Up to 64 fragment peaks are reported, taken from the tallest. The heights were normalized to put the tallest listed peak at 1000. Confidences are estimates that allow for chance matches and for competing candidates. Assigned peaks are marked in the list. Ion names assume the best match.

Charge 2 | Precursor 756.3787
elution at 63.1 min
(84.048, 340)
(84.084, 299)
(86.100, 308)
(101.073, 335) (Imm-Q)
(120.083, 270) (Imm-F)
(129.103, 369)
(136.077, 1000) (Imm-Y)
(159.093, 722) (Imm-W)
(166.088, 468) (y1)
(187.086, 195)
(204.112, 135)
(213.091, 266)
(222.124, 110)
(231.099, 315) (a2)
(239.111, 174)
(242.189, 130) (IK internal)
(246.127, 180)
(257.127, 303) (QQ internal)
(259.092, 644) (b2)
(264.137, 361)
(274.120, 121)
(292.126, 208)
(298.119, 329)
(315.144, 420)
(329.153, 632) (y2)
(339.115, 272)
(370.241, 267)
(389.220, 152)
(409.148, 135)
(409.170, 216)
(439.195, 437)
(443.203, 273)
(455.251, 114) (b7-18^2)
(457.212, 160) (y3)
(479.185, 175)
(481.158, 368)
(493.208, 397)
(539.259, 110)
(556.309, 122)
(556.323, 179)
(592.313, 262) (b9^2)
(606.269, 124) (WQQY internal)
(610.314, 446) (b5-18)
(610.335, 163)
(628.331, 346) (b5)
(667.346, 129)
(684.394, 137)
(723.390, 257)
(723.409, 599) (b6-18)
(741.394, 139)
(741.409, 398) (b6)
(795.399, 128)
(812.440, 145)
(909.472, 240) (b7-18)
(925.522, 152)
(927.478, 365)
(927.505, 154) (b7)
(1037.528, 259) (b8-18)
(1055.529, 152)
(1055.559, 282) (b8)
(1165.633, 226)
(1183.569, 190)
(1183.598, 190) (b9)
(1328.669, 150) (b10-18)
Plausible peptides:
- EEIKQIWQQYF [almost certain]
Mods: none | Formula: C72H102N16O20 | Intensity explained: 48% | Bond coverage: 7 of 10 | Measured neutral mass: 1510.743 Da | Order not fixed by the main ion series: I3-Q5

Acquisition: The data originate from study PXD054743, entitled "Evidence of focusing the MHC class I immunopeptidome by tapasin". Material from Homo sapiens was analysed. The study asks whether the peptide-editing chaperone tapasin focuses the MHC class I peptide repertoire toward high-affinity ligands. MHC class I peptides were eluted from 721.220 cells engineered to express tapasin and one of three closely related allomorphs: HLA-B*44:02 (tapasin dependent), HLA-B*44:05 (tapasin independent) or HLA-B*44:05 W147A (tapasin dependent). The peptides of each line were fractionated into pools and analysed by mass spectrometry. Non-denaturing cell lysis, MHC class I immunoaffinity purification with pan-HLA class I antibody W6/32, acid elution of peptides, fractionation into 9 peptide pools per line; DDA on a SCIEX TripleTOF 5600+. Sample details: strain: LCL 721.220; material: B-lymphoblast cell line; genotype: HLA-B*44:02 with tapasin; extract: MHC class I immunoaffinity purified peptides, acid eluted; fraction: 8. Digestion protocol: none (no protease). Which instrument? TripleTOF 5600.